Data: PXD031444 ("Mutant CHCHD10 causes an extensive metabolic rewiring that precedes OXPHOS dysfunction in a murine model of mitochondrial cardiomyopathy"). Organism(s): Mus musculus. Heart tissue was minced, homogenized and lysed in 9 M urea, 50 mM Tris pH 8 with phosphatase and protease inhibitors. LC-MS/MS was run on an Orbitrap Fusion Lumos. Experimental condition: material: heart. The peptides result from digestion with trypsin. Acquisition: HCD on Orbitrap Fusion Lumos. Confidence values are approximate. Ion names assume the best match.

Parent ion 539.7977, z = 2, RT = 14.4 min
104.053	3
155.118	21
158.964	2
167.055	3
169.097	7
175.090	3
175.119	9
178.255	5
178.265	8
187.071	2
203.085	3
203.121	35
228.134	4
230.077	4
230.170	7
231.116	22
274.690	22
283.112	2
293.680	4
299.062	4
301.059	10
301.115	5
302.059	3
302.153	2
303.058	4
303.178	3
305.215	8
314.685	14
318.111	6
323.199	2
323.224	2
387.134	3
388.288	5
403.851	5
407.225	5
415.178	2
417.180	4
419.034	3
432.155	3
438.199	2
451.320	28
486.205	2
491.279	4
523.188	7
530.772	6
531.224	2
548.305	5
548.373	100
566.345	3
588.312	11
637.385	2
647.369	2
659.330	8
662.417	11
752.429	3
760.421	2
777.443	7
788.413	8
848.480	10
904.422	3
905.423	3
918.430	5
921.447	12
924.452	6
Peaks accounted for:
  104.053 Imm-M
  175.090 internal MA-28
  187.071 internal AD
  203.085 internal MA
  203.121 a2
  230.077 internal DN
  231.116 b2
  301.115 internal ADN
  302.153 b3
  305.215 cleaved tag
  318.111 internal MAD
  417.180 b4
  432.155 internal MADN
  451.320 y1
  531.224 b5
  548.373 y2
  662.417 y3
  760.421 y4-17
  777.443 y4
  848.480 y5
Plausible peptides:
#1 VMADNPK[TMTpro], 98%
Formula: C40[13C]7H80N10[15N]2O14S; Precursor error: -0.4 ppm; Backbone bonds with an ion: 5 of 6; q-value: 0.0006; Protein: Enoyl-CoA delta isomerase 1, mitochondrial (Eci1, P42125); Location: 152-158; Measured neutral mass: 1077.581 Da